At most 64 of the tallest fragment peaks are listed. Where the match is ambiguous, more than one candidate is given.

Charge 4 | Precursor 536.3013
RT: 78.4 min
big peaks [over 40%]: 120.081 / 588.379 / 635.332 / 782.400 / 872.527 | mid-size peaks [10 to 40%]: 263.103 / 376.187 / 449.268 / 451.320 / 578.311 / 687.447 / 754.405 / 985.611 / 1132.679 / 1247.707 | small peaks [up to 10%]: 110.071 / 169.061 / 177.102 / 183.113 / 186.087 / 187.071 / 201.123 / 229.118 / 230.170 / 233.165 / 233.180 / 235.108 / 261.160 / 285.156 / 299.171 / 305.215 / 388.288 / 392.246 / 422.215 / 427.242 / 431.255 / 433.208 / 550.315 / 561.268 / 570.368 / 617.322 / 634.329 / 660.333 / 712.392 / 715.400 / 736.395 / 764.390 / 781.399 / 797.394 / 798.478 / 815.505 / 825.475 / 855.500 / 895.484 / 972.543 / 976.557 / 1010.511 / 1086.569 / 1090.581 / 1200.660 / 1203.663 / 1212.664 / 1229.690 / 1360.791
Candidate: [TMTpro]-SGEGFIDFIGQVHK[TMTpro] - very strong, 99%
Formula: C86[13C]14H154N20[15N]4O27 | Calculated monoisotopic mass: 2141.1766 Da | Mass error: -0.3 ppm | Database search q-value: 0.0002 | Neutral mass: 2141.176 Da | Stretches of unproven order: none
Identified fragments:
ion	m/z
immonium H	110.071
immonium F	120.081
int GE-H2O	169.061
int GQ	186.087
int GE	187.071
int ID-CO	201.123
int ID	229.118
int FI-CO	233.165
int DF-CO	235.108
int FI	261.160
int DF	263.103
int GQV	285.156
int IGQ	299.171
tag ion	305.215
int FID	376.187
b1+	392.246
int GQVH	422.215
b2-H2O+	431.255
int GFID	433.208
b2+	449.268
y1+	451.320
a3+	550.315
y2-H2O+	570.368
b3+	578.311
y2+	588.379
b4-H2O+	617.322
b4+	635.332
y3+	687.447
a5+	754.405
b5-H2O+	764.390
b5+	782.400
y4-NH3+	798.478
y4+	815.505
y5-NH3+	855.500
y5+	872.527
b6+	895.484
y6+	985.611
b7+	1010.511
y7+	1132.679
y8-H2O+	1229.690
y8+	1247.707
y9+	1360.791

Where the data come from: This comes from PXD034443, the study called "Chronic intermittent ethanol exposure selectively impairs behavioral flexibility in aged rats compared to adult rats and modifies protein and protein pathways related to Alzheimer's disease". Species of origin: Rattus norvegicus. Sample details: material: hippocampus; time: aged (70 weeks old at start); tmt mix: ethanol gavage and water gavage rats; fraction: 8. The protease used was trypsin. The experiment used Q Exactive HF as its mass spectrometer.